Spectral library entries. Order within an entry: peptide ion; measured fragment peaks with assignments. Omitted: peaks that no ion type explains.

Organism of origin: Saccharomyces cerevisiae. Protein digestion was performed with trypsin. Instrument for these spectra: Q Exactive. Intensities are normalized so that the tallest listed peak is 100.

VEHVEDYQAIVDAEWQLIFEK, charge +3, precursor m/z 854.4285
199.18; 8 (int. LI-CO),
201.09; 8 (int. AE),
215.10; 11 (int. VD),
227.17; 9 (int. LI),
258.14; 20 (y2-H2O),
276.15; 15 (y2),
292.13; 9 (int. YQ),
315.14; 18 (int. WQ),
316.11; 11 (int. DAE),
366.18; 17 (b3),
423.22; 64 (y3),
428.23; 8 (int. WQL),
465.24; 9 (b4),
500.72; 22 (b8^2+),
536.24; 11 (b9^2+),
536.31; 36 (y4),
594.28; 12 (b5),
649.39; 28 (y5),
709.31; 22 (b6),
760.42; 10 (y6-NH3),
777.45; 19 (y6),
872.38; 31 (b7),
963.53; 42 (y7),
1000.44; 45 (b8),
1053.47; 8 (b9-H2O),
1071.47; 100 (b9),
1092.58; 19 (y8),
1163.61; 19 (y9),
1184.56; 27 (b10),
1278.63; 44 (y10),
1377.70; 33 (y11)
Match confidence: probable

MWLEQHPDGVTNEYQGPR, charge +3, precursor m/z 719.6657
159.09; 21 (imm W),
175.12; 16 (y1),
215.14; 51 (int. LE-CO),
243.13; 30 (int. LE),
272.17; 16 (y2),
290.13; 95 (a2),
318.13; 42 (b2),
329.19; 15 (y3),
395.17; 10 (int. EQH),
457.25; 12 (y4),
508.25; 21 (int. LEQH),
620.31; 23 (y5),
735.34; 13 (y13^2+),
749.36; 14 (y6),
863.40; 17 (y7),
920.43; 26 (y16^2+),
964.44; 29 (y8),
1120.53; 27 (y10),
1235.56; 10 (y11),
1332.61; 100 (y12)
Match confidence: secure